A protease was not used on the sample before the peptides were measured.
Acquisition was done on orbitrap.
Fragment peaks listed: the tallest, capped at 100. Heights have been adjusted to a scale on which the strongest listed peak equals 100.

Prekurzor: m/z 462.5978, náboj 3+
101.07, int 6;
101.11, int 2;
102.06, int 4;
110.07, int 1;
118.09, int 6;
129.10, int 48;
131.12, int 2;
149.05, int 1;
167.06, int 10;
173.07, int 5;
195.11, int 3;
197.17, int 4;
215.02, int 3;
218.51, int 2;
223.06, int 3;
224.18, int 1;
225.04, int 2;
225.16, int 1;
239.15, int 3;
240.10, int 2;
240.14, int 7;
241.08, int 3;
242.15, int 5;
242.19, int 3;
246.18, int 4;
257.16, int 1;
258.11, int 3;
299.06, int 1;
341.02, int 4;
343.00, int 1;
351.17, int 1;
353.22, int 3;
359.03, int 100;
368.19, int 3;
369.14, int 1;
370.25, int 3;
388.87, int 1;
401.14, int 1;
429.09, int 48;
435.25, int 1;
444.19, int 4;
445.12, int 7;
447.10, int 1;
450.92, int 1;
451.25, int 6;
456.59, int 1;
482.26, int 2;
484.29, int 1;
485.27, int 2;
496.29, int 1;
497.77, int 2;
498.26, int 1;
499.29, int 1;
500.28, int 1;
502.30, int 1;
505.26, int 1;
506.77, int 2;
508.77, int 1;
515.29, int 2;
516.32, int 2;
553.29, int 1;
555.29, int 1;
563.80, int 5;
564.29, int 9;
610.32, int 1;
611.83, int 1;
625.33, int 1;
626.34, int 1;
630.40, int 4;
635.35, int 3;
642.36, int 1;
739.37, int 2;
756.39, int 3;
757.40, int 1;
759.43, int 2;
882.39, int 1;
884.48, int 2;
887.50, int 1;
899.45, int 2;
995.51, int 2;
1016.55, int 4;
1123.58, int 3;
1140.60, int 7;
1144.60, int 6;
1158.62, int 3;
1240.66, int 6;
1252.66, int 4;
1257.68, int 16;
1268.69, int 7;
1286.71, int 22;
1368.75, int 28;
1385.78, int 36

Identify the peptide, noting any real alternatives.
1. KLQEQEKQQKV | 0.99

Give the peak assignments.
y1 at 118.09, y2 at 246.18, y4 at 502.30, y5 at 630.40, y6 at 759.43, y7 at 887.50, y8 at 1016.55, y8^2 at 508.77, y9 at 1144.60, y10 at 1257.68, b2 at 242.19, b3 at 370.25, b4 at 499.29, b6 at 756.39, b7 at 884.48, b8^2 at 506.77, b9 at 1140.60, b10 at 1268.69, y4-H2O at 484.29, y4-NH3 at 485.27, y7-H2O^2 at 435.25, y9-H2O^2 at 563.80, y9-NH3^2 at 564.29, y10-NH3 at 1240.66, b2-H2O at 224.18, b2-NH3 at 225.16, b3-NH3 at 353.22, b4-NH3 at 482.26, b5-NH3 at 610.32, b6-NH3 at 739.37, b8-NH3 at 995.51, b8-H2O^2 at 497.77, b8-NH3^2 at 498.26, b9-NH3 at 1123.58, b10-NH3^2 at 626.34, a1 at 101.11, prec-H2O^3 at 456.59, prec at 1385.78, immonium Q at 101.07, immonium E at 102.06

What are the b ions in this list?
b2, b3, b4, b6, b7, b8, b9 and b10.

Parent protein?
Sperm-associated antigen 7 (SPAG7, O75391), residues 36 to 46.

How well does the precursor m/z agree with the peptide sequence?
From the calculated m/z, 462.5964, an error of +3.0 ppm follows.

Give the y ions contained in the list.
y1, y2, y4, y5, y6, y7, y8, y9 and y10.